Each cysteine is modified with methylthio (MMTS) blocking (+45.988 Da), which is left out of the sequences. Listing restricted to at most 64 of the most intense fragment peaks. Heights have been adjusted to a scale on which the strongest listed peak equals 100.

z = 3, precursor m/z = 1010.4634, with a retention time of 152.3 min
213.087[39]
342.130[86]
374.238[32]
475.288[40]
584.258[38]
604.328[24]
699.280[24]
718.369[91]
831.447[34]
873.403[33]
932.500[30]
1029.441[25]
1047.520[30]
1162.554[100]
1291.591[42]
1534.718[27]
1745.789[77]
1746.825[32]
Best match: SANEDGTFSVLYPDELEDDTLNETNLK - 90%
Modifications: none | Molecular formula: C129H197N31O53 | Explained intensity: 85% | From protein: Exosome complex component RRP43 (RRP43, P25359) | Residues whose order the peaks leave open: S1-Y12, P13-L16, N25-K27
Fragment matches: y10 (1162.554) | y6 (718.369) | PDE internal (342.130) | y15 (1745.789) | y11 (1291.591) | y4 (475.288) | PD internal (213.087) | y7 (831.447) | y15++ (873.403) | y3 (374.238) | y9 (1047.520) | y8 (932.500) | PDELED internal (699.280) | y5 (604.328)

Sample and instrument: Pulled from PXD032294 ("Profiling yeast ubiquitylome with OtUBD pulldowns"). This one is from Saccharomyces cerevisiae. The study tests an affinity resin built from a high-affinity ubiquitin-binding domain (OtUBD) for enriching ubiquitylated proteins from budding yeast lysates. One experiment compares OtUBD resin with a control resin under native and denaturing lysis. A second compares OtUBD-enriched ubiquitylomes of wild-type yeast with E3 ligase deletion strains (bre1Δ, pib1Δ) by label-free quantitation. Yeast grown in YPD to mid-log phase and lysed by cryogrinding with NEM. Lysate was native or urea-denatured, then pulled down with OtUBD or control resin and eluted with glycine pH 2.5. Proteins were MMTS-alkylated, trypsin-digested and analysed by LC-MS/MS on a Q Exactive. Recorded for this sample: material: whole cell lysate, affinity pulldown eluate; medium: YPD; time: mid-exponential phase. Protease for the digest: trypsin. Instrument | Q Exactive.